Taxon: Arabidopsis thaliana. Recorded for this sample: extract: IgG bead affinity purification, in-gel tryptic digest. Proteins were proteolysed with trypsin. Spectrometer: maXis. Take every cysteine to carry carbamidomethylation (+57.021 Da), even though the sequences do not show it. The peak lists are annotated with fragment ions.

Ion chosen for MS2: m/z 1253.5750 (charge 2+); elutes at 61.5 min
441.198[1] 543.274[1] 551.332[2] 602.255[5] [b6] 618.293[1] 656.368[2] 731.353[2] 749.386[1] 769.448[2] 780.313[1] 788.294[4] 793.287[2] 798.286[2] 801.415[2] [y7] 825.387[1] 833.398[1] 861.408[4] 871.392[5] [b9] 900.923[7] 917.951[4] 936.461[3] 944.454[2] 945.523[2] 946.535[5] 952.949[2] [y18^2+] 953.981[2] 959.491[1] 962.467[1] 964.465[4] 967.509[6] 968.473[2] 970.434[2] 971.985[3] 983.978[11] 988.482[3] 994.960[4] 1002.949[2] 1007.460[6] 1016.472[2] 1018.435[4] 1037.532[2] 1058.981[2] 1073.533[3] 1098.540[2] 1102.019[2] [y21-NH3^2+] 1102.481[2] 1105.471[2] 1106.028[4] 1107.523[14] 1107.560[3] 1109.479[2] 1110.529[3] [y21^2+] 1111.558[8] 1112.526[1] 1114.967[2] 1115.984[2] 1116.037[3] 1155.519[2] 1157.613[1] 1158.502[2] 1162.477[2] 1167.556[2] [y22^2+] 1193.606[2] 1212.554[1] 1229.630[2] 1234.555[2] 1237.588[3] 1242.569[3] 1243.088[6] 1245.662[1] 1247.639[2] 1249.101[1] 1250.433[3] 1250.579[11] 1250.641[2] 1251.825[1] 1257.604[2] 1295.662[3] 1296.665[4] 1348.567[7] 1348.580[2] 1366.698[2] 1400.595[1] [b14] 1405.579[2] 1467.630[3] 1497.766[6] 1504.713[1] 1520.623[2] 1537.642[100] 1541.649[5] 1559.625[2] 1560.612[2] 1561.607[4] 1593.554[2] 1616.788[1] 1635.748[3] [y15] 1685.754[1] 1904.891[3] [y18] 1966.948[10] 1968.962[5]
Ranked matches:
#1 GDNPFAPTAPSTEN[Deamidated]GFTPTPDMLK (0.30)
#2 something else (0.70)
Neutral mass: 2505.135 Da